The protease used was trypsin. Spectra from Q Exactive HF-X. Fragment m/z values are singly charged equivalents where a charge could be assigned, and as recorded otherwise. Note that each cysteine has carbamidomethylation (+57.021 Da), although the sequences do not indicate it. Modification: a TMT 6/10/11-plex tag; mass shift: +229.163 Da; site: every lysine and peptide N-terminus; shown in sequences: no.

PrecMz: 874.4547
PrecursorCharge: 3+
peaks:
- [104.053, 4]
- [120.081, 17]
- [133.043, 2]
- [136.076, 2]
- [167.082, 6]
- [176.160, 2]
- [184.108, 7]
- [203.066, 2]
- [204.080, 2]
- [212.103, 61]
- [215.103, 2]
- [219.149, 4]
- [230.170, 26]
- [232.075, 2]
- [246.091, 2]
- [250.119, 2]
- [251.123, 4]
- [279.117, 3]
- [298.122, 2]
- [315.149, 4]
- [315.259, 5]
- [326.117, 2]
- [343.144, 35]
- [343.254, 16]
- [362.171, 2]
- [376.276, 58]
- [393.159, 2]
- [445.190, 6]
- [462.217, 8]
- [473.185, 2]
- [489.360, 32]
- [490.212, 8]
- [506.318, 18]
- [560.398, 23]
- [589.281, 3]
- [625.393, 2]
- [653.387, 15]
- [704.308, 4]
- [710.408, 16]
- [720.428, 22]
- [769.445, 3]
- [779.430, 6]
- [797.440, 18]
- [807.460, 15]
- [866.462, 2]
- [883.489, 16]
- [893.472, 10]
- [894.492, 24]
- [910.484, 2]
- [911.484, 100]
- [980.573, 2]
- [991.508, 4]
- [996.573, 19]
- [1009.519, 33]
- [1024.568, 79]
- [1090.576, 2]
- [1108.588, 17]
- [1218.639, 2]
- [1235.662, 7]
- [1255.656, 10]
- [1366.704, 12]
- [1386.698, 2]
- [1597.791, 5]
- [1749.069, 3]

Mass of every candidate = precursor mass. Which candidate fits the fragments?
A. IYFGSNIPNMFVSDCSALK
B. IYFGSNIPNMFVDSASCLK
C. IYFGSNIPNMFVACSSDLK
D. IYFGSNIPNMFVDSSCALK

Selected: D, IYFGSNIPNMFVDSSCALK. Matched b and y ions: 18 for A, 18 for B, 16 for C and 20 for D.

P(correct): 99%
Explained peaks:
ion	m/z
y1	376.276
y2	489.360
y3	560.398
y4	720.428
y5	807.460
y6	894.492
y7	1009.519
y8	1108.588
y9	1255.656
y10	1386.698
y12	1597.791
b1	343.254
b2	506.318
b3	653.387
b4	710.408
b5	797.440
b6	911.484
b7	1024.568
b9	1235.662
b10	1366.704
y7-18	991.508
y8-18	1090.576
b5-18	779.430
b6-18	893.472
b9-17	1218.639
a1	315.259
a3	625.393
a5	769.445
a6	883.489
a7	996.573
int(PN-28)	184.108
int(DS)	203.066
int(CA-28)	204.080
int(PN)	212.103
int(VD)	215.103
int(CA)	232.075
int(NM)	246.091
int(MF-28)	251.123
int(MF)	279.117
int(PNM)	343.144
int(FVD)	362.171
int(NMF)	393.159
int(PNMF)	490.212
int(PNMFV)	589.281
int(PNMFVD)	704.308
imm(M)	104.053
imm(F)	120.081
imm(C(cam))	133.043
imm(Y)	136.076
whole tag	230.170